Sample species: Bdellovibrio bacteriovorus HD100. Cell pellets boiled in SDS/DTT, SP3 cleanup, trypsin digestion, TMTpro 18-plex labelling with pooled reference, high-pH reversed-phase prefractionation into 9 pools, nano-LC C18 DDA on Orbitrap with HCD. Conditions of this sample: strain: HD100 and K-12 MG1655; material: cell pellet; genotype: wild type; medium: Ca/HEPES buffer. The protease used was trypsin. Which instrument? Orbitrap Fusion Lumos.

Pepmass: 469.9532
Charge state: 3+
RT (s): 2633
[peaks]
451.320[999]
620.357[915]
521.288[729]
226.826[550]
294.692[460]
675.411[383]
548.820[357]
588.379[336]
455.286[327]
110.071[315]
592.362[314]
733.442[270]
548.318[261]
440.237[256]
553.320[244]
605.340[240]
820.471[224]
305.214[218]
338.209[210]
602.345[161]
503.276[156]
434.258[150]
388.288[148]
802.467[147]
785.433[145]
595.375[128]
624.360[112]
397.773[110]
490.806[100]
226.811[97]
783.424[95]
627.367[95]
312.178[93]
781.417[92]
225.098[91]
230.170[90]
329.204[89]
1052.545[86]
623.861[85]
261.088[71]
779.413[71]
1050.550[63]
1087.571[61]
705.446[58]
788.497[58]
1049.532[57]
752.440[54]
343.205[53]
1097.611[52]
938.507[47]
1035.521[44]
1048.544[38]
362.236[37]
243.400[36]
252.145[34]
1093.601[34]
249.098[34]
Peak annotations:
- 451.32: y1
- 620.36: b3
- 521.29: b2
- 294.69: y2++
- 675.41: y3
- 588.38: y2
- 110.07: H immonium
- 592.36: a3
- 733.44: b4
- 820.47: b5
- 305.21: tag ion
- 338.21: y3++
- 602.35: b3-H2O
- 503.28: b2-H2O
- 434.26: b1
- 802.47: b5-H2O
- 225.10: int SH
- 329.20: y3-H2O++
- 705.45: a4
- 788.50: y4
Proposed peptides:
* [TMTpro]-ESVLSHK[TMTpro] (0.99)
Mass error: -0.1 ppm
Intensity explained: 58%
Protein: O-methyltransferase (Bd0381, Q6MQS9)
Position in protein: 8-14
Neutral mass: 1406.838 Da
Residues whose order the peaks leave open: none